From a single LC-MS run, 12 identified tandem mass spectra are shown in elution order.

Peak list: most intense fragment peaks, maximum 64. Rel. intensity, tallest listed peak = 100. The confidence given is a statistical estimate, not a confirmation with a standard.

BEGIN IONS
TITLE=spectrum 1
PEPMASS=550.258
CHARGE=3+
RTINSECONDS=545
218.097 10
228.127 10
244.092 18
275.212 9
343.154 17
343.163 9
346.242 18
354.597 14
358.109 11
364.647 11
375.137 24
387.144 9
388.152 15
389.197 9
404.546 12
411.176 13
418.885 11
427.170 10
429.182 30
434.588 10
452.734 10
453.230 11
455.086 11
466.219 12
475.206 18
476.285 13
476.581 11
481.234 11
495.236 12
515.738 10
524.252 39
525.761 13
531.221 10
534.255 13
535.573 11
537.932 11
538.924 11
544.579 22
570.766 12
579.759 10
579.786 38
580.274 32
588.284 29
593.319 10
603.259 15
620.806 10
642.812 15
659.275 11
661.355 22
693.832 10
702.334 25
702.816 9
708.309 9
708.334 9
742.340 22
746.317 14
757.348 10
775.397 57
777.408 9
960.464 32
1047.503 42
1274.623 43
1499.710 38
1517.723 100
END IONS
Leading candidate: MNEVQSGQNGEEAKK [0.99]
Molecular formula: C65H109N21O27S | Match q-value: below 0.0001 | From protein: Thiol:disulfide interchange protein tlpA (CCNA_02293, A0A0H3CAB2) | Location: 1-15 | Order not fixed by the main ion series: G10-E12
Peak annotations:
- 218.097: a2
- 244.092: int(NE)
- 275.212: y2
- 343.163: int(NEV)
- 346.242: y3
- 358.109: b3-NH3
- 375.137: b3
- 515.738: y10-NH3++
- 524.252: y10++
- 544.579: parent-NH3+++
- 588.284: y11++
- 661.355: y6
- 693.832: y13-NH3++
- 702.334: y13++
- 746.317: b7
- 775.397: y7
- 960.464: y9
- 1047.503: y10
- 1274.623: y12
- 1499.710: y14-H2O
- 1517.723: y14

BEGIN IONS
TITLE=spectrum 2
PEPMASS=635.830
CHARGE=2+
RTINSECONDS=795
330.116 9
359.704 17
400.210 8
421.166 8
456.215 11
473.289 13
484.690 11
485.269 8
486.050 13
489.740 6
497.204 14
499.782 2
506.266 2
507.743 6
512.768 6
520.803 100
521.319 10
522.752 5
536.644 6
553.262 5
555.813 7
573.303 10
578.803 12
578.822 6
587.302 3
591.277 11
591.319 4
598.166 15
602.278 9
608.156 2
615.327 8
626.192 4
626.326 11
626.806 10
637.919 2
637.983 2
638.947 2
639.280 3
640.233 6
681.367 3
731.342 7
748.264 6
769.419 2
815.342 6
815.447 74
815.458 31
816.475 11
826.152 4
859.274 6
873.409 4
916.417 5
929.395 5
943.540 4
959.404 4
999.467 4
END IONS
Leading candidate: DDPKPGNFKPR [0.90]
Molecular formula: C56H87N17O17 | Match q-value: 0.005 | From protein: Aminopeptidase N (CCNA_02281, A0A0H3C9F4) | Location: 449-459 | Order not fixed by the main ion series: G6-R11
Peak annotations:
- 359.704: y6++
- 456.215: b4
- 520.803: y9++
- 553.262: b5
- 815.447: y7
- 943.540: y8

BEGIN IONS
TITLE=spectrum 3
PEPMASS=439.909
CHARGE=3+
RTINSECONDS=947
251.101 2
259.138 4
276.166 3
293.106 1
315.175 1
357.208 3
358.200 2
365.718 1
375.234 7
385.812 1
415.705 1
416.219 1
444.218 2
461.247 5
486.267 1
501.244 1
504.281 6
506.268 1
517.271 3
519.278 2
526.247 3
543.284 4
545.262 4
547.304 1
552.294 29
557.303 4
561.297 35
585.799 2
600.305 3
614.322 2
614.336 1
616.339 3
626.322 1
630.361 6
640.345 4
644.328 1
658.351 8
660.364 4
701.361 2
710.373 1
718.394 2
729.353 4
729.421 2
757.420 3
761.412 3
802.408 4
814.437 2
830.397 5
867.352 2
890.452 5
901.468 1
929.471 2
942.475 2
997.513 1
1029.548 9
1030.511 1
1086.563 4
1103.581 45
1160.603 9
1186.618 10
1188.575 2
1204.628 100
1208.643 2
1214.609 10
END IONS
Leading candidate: LTGRETVGEVTR [0.99]
Molecular formula: C54H96N18O20 | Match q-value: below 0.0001 | From protein: Large ribosomal subunit protein uL11 (rplK, B8H0P4) | Location: 92-103 | Order not fixed by the main ion series: G3-R4, T11-R12
Peak annotations:
- 259.138: y2-NH3
- 276.166: y2
- 315.175: int(TGR)
- 375.234: y3
- 444.218: int(TGRE)
- 486.267: y4-H2O
- 504.281: y4
- 543.284: y5-H2O
- 552.294: y10++
- 557.303: b5
- 561.297: y5
- 640.345: b6-H2O
- 658.351: b6
- 660.364: y6
- 729.421: a7
- 757.420: b7
- 761.412: y7
- 814.437: b8
- 890.452: y8
- 1086.563: y10-NH3
- 1103.581: y10
- 1186.618: y11-H2O
- 1204.628: y11

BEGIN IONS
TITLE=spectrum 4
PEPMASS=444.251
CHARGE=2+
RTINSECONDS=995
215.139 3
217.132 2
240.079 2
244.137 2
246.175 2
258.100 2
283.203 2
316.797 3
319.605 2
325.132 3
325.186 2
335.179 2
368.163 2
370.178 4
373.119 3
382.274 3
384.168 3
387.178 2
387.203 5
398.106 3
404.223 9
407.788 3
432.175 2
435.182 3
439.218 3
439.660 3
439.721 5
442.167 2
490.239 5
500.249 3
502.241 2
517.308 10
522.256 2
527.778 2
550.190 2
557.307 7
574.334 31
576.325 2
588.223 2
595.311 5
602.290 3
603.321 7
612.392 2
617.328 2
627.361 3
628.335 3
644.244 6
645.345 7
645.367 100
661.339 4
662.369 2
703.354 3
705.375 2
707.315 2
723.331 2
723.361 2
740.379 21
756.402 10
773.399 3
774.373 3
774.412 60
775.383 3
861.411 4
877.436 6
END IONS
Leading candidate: IEAGLTQR [0.99]
Molecular formula: C37H66N12O13 | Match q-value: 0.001 | From protein: Circularly permuted ATP-grasp type 2 protein (CCNA_01674, A0A0H3C758) | Location: 104-111 | Order not fixed by the main ion series: T6-R8
Peak annotations:
- 215.139: a2
- 387.203: y3-NH3
- 404.223: y3
- 517.308: y4
- 557.307: y5-NH3
- 574.334: y5
- 627.361: y6-H2O
- 628.335: y6-NH3
- 645.367: y6
- 756.402: y7-H2O
- 774.412: y7
Likely interfering peptide: MIIVHHLNNSR (3+, m/z 445.24): y4 490.239, y5 603.321, y6 740.379, y7 877.436

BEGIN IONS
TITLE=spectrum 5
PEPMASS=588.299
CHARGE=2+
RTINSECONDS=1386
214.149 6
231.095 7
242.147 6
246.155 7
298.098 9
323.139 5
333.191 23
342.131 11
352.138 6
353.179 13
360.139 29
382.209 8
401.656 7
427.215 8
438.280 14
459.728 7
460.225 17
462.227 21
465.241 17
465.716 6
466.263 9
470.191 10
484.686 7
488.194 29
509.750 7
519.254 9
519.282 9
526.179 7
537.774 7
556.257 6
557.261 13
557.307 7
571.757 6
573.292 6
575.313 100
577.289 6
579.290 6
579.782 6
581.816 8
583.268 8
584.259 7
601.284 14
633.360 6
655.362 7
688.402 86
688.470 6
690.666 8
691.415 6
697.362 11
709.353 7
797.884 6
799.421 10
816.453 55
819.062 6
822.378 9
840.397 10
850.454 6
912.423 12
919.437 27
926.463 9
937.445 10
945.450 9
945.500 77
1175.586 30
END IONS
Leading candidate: TEEQILESAR [0.99]
Molecular formula: C48H82N14O20 | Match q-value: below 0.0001 | From protein: Type I secretion protein CdzA, transmembrane ATPase/peptidase (cdzA, A0A0H3C646) | Location: 348-357 | Order not fixed by the main ion series: A9-R10
Peak annotations:
- 231.095: b2
- 242.147: int(QI)
- 246.155: y2
- 333.191: y3
- 342.131: b3-H2O
- 360.139: b3
- 462.227: y4
- 470.191: b4-H2O
- 488.194: b4
- 537.774: y9++
- 557.307: y5-H2O
- 575.313: y5
- 579.290: parent-H2O++
- 579.782: parent-NH3++
- 583.268: b5-H2O
- 584.259: b5-NH3
- 601.284: b5
- 688.402: y6
- 799.421: y7-NH3
- 816.453: y7
- 912.423: b8-H2O
- 945.500: y8
- 1175.586: parent

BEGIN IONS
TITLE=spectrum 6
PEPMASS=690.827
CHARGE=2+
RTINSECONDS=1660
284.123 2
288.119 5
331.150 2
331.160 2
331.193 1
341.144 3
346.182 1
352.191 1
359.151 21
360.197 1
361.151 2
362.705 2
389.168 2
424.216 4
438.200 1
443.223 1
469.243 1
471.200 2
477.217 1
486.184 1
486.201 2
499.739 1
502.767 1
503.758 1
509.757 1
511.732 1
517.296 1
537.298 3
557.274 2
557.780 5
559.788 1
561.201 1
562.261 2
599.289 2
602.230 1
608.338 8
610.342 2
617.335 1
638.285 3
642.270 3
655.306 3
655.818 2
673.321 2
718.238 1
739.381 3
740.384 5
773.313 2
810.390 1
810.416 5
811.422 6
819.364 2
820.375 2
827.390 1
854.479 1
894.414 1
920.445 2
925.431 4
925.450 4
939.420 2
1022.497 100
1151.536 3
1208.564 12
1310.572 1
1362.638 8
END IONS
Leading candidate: ATGEPDAMAIGYGK [0.99]
Molecular formula: C59H93N15O21S | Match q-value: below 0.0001 | From protein: Acetyl-coenzyme A carboxylase carboxyl transferase subunit beta (accD, B8H660) | Location: 122-135 | Order not fixed by the main ion series: G11-K14
Peak annotations:
- 284.123: int(GEP)
- 288.119: int(TGE)
- 331.160: a4
- 341.144: b4-H2O
- 359.151: b4
- 424.216: y4
- 438.200: b5-H2O
- 486.201: int(PDAMA)
- 537.298: y5
- 608.338: y6
- 642.270: b7
- 655.306: y13++
- 739.381: y7
- 773.313: b8
- 810.416: y8
- 925.450: y9
- 939.420: b10-H2O
- 1022.497: y10
- 1151.536: y11
- 1208.564: y12

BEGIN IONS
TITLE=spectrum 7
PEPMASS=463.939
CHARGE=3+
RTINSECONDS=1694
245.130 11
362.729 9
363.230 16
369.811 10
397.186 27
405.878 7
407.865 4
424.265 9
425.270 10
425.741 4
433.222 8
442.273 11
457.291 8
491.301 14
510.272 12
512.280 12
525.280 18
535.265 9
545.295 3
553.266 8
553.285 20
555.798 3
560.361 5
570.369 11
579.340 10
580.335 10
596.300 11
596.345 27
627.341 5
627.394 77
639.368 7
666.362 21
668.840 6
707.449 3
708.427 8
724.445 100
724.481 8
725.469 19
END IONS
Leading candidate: KYGGFLPGIRPGK [0.90]
Molecular formula: C66H104N18O15 | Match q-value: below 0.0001 | From protein: Protein translocase subunit SecY (secY, A0A0H3C710) | Location: 354-366 | Order not fixed by the main ion series: K1-F5, R10-K13
Peak annotations:
- 362.729: y7++
- 424.265: int(PGIR)
- 457.291: y4
- 525.280: a5
- 535.265: b5-H2O
- 553.285: b5
- 570.369: y5
- 627.394: y6
- 666.362: b6
- 724.445: y7

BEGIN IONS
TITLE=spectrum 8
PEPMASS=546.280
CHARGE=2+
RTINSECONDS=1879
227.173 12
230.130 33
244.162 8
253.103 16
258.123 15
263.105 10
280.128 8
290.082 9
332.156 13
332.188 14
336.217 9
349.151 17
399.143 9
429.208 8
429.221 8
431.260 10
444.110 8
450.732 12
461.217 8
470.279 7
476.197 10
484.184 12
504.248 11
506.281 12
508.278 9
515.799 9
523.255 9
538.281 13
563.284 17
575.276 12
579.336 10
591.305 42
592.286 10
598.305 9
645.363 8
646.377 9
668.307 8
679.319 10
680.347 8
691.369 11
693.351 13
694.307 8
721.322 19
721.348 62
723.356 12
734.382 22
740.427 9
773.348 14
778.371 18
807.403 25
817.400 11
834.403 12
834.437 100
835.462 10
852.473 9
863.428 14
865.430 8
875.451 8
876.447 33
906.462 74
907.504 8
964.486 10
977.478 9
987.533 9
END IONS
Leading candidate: AWLEANYPK [0.90]
Molecular formula: C52H74N12O14 | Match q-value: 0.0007 | From protein: Acyl-CoA dehydrogenase (CCNA_02128, A0A0H3CB66) | Location: 18-26 | Order not fixed by the main ion series: A1-W2, E4-Y7, P8-K9
Peak annotations:
- 230.130: a2
- 244.162: y2
- 258.123: b2
- 349.151: int(ANY)
- 504.248: y4-NH3
- 575.276: y5-NH3
- 668.307: b6-NH3
- 721.348: y6
- 817.400: y7-NH3
- 834.437: y7

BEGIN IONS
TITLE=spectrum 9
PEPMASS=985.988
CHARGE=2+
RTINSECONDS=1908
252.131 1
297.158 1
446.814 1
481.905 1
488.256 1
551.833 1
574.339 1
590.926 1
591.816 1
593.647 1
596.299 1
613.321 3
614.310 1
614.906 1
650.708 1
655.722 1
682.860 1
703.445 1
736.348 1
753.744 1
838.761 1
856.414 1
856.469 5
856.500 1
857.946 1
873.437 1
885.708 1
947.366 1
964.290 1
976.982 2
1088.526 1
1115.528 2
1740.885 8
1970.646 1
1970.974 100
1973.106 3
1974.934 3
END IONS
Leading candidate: TEPATLMAYHPGAGSLAQR [0.90]
Molecular formula: C85H135N25O27S | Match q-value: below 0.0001 | From protein: ARO8 family aminotransferase/HTH DNA-binding protein (CCNA_03215, A0A0H3CE95) | Location: 153-171 | Order not fixed by the main ion series: T1-E2, P3-L6, A8-H10, P11-G14, S15-R19
Peak annotations:
- 488.256: y10-H2O++
- 574.339: y5
- 613.321: b6
- 614.310: y12++
- 856.469: y9
- 976.982: parent-H2O++
- 1115.528: b10
- 1740.885: y17
- 1970.974: parent

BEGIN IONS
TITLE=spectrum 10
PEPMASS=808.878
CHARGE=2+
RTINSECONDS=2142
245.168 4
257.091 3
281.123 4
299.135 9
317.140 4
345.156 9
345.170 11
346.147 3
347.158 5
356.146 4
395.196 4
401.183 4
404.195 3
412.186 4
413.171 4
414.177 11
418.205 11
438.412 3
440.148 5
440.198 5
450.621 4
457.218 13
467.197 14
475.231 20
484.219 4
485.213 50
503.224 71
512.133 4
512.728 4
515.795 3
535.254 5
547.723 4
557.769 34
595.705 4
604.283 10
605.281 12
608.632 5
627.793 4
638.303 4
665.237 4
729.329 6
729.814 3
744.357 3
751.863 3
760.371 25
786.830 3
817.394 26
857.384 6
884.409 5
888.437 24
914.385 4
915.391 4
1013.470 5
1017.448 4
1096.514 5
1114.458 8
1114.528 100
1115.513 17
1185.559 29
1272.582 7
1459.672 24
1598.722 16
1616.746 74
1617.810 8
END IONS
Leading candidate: TGWSAPEAGGVWADGR [0.99]
Molecular formula: C71H101N21O23 | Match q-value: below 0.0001 | From protein: Uncharacterized protein (CCNA_02986, A0A0H3CB51) | Location: 512-527 | Order not fixed by the main ion series: T1-W3, P6-E7, A13-R16
Peak annotations:
- 345.156: b3
- 401.183: y4-NH3
- 412.186: int(PEAGG)
- 414.177: b4-H2O
- 418.205: y4
- 475.231: a5
- 485.213: b5-H2O
- 503.224: b5
- 557.769: y11++
- 604.283: y5
- 627.793: y13-H2O++
- 729.329: b7
- 760.371: y7
- 817.394: y8
- 857.384: b9
- 888.437: y9
- 914.385: b10
- 915.391: b10 isotope
- 1013.470: b11
- 1096.514: y11-H2O
- 1114.528: y11
- 1185.559: y12
- 1272.582: y13
- 1616.746: parent

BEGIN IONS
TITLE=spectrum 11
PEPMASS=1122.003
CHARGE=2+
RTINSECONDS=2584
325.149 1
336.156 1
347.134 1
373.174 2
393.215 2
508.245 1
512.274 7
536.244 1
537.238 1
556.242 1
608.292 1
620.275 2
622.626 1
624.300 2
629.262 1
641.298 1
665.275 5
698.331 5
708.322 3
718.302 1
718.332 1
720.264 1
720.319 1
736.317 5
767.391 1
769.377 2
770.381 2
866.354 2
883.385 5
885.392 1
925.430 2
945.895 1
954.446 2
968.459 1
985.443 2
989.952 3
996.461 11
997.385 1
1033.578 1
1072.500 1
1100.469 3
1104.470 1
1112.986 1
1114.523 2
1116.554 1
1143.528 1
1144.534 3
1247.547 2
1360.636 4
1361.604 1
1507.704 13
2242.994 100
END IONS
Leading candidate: YTAAEEAFLFDSEAGETTYK [0.99]
Molecular formula: C101H143N21O37 | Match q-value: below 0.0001 | From protein: TonB-dependent outer membrane receptor (CCNA_01155, A0A0H3C8S1) | Location: 510-529 | Order not fixed by the main ion series: Y1-T2, A4-E5, S12-E13, G15-E16, T17-K20
Peak annotations:
- 336.156: b3
- 373.174: int(TAAE)
- 393.215: y3-H2O
- 508.245: a5
- 512.274: y4
- 536.244: b5
- 665.275: b6
- 698.331: y6
- 708.322: a7
- 718.302: b7-H2O
- 736.317: b7
- 769.377: y7
- 883.385: b8
- 954.446: y17++
- 985.443: y9
- 989.952: y18++
- 996.461: b9
- 1100.469: y10
- 1112.986: parent-H2O++
- 1143.528: b10
- 1247.547: y11
- 1360.636: y12
- 1507.704: y13
- 2242.994: parent

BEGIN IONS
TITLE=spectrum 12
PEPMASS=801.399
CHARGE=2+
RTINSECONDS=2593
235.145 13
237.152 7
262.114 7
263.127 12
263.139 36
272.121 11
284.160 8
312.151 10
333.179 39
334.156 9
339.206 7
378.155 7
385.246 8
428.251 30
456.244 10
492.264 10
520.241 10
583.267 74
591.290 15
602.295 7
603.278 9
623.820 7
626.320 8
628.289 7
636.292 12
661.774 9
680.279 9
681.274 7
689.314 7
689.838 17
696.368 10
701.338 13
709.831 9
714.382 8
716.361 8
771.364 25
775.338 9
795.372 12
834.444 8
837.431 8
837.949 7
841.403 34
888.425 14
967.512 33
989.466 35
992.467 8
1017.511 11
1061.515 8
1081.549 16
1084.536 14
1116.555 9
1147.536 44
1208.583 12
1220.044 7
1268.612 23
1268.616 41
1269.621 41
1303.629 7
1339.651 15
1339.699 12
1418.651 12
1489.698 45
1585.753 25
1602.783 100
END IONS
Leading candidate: VYAWDGTLIGEYSK [0.90]
Molecular formula: C75H108N16O23 | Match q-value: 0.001 | From protein: Penicillin-binding protein 1A (pbpY, A0A0H3C958) | Location: 56-69 | Order not fixed by the main ion series: V1-Y2, W4-D5, G6-I9, G10-K14
Peak annotations:
- 235.145: a2
- 263.139: b2
- 385.246: int(GTLI)
- 583.267: y5
- 775.338: b7-H2O
- 888.425: b8-H2O
- 967.512: y9
- 1268.616: y11
- 1269.621: y11 isotope
- 1339.651: y12

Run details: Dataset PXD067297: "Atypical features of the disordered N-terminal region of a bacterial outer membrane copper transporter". Origin (species): Caulobacter vibrioides NA1000. The sample: strain: NA1000; medium: PYE. Peptides were generated by digestion with trypsin. Note that the instrument was timsTOF Pro.